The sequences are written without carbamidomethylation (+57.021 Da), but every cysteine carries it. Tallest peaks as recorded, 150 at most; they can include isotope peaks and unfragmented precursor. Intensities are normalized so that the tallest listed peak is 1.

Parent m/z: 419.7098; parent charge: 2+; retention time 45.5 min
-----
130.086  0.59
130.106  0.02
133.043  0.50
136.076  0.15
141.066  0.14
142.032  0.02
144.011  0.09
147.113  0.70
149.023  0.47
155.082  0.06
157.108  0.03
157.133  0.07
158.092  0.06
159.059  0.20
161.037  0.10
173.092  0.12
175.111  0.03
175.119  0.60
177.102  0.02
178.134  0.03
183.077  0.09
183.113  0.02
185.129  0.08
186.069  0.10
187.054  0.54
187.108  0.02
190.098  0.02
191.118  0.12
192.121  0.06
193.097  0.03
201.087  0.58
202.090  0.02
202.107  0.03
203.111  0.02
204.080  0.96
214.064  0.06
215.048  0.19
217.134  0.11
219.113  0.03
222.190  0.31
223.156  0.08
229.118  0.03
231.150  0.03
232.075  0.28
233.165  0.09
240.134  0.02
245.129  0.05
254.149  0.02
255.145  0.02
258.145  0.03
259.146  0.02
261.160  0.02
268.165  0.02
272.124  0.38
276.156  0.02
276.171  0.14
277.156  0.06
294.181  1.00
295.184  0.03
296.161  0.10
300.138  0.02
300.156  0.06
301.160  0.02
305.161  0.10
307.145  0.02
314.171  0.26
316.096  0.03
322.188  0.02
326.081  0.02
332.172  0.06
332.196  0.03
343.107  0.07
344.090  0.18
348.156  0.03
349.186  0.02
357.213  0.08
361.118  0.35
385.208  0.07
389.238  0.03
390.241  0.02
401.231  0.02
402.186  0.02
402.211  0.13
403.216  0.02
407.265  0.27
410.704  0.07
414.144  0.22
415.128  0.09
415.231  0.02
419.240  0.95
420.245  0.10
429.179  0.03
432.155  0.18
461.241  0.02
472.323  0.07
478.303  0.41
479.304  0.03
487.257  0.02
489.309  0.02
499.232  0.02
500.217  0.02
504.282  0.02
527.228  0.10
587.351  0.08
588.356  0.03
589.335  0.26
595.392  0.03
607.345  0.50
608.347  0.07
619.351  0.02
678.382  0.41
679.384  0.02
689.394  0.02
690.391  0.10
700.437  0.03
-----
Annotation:
y1-17 130.086
a1 133.043
y1 147.113
internal-AL-28 157.133
internal-AE-28 173.092
internal-AE-18 183.077
internal-AL 185.129
internal-AE 201.087
internal-AE M+1 202.090
a2 204.080
b2-18 214.064
b2 232.075
internal-LF-28 233.165
internal-LF 261.160
internal-AEA 272.124
y2-18 276.171
y2-17 277.156
y2 294.181
y2 M+1 295.184
internal-EAL-18 296.161
internal-EAL 314.171
internal-ALF 332.196
b3-18 343.107
b3 361.118
internal-AEAL 385.208
y3 407.265
precursor-18^2+ 410.704
b4-18 414.144
b4 432.155
internal-EALF 461.241
y4 478.303
y4 M+1 479.304
b5-18 527.228
y5-18 589.335
y5 607.345
y5 M+1 608.347
y6 678.382
y6 M+1 679.384
Proposed peptides:
  CAEALFK (99%)
Modifications: only the fixed ones
Formula: C37H59N9O11S
Theoretical neutral mass: 837.4055 Da
Error: -0.5 ppm
Matched intensity: 59%
Backbone bonds with an ion: 6 of 6
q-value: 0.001
Cleavage: one end was not made by the enzyme

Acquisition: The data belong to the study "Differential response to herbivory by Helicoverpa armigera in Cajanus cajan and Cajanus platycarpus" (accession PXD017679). Taxon: Cajanus cajan. The sample: material: leaf. The proteins had been digested by trypsin. Instrument: Q Exactive HF.